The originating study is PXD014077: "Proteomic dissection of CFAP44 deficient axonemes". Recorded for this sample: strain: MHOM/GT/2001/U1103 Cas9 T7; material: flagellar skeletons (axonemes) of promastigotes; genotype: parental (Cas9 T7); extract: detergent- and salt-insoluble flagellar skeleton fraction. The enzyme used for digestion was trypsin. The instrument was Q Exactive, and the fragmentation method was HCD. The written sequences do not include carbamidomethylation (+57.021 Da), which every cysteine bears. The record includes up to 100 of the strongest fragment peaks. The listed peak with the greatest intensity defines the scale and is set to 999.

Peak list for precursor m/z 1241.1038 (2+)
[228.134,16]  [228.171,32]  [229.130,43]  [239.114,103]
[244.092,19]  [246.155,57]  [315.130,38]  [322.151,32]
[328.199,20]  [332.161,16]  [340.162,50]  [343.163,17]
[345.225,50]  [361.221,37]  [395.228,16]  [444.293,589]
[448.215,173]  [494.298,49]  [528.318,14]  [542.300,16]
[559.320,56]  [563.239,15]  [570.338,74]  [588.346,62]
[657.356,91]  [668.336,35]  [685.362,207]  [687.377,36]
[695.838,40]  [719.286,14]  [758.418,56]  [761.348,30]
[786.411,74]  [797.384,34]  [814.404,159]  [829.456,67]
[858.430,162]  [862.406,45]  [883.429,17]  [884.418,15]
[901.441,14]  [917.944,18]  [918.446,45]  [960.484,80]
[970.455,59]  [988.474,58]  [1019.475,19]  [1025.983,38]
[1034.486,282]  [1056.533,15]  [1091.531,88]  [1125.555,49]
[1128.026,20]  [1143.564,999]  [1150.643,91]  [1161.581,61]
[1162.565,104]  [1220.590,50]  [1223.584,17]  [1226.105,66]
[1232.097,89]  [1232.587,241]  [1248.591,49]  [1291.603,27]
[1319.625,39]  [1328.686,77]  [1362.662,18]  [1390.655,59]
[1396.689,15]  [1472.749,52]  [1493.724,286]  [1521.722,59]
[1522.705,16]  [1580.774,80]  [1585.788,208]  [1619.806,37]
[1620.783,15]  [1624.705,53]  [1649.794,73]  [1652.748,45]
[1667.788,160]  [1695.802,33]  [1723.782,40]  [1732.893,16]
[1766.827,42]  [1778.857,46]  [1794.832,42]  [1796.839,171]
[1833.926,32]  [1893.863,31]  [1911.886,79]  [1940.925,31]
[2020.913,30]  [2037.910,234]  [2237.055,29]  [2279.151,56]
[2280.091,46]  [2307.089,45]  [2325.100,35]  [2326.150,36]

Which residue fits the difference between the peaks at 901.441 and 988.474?
Gap: 87.033 | Match: serine (S) | Residue mass: 87.032

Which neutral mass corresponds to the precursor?
2480.193 Da. Working: subtract the proton mass 1.00728 from the m/z, then multiply by 2.

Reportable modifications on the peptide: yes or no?
Modifications to report: none.

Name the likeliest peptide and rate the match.
VKADRDESSPYAAMMAAQDVVAR
Match confidence: 0.99

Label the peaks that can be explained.
- 228.171: b2
- 229.130: y2-NH3
- 244.092: int(QD)
- 246.155: y2
- 315.130: int(AQD)
- 328.199: y3-NH3
- 332.161: int(PYA)
- 343.163: int(QDV)
- 345.225: y3
- 444.293: y4
- 542.300: y5-NH3
- 559.320: y5
- 570.338: b5
- 668.336: b6-NH3
- 685.362: b6
- 687.377: y6
- 695.838: b13^2
- 758.418: y7
- 761.348: b14^2
- 786.411: a7
- 797.384: b7-NH3
- 814.404: b7
- 829.456: y8
- 862.406: b16^2
- 883.429: b8-H2O
- 884.418: b8-NH3
- 901.441: b8
- 960.484: y9
- 970.455: b9-H2O
- 988.474: b9
- 1025.983: y19-NH3^2
- 1034.486: y19^2
- 1091.531: y10
- 1162.565: y11
- 1220.590: a11
- 1232.097: parent-H2O^2
- 1232.587: parent-NH3^2
- 1248.591: b11
- 1319.625: b12
- 1362.662: a13
- 1390.655: b13
- 1396.689: y13
- 1493.724: y14
- 1521.722: b14
- 1580.774: y15
- 1649.794: y16-H2O
- 1652.748: b15
- 1667.788: y16
- 1723.782: b16
- 1766.827: a17
- 1794.832: b17
- 1796.839: y17
- 1893.863: y18-H2O
- 1911.886: y18
- 2020.913: b19-NH3
- 2037.910: b19
- 2307.089: b22

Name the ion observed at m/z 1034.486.
That peak, m/z 1034.486, is y19^2: the last 19 residues (RDESSPYAAMMAAQDVVAR), charge 2+.

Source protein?
40S ribosomal protein S14 (LMXM_28_0960, E9AZR2), residues 55 to 77.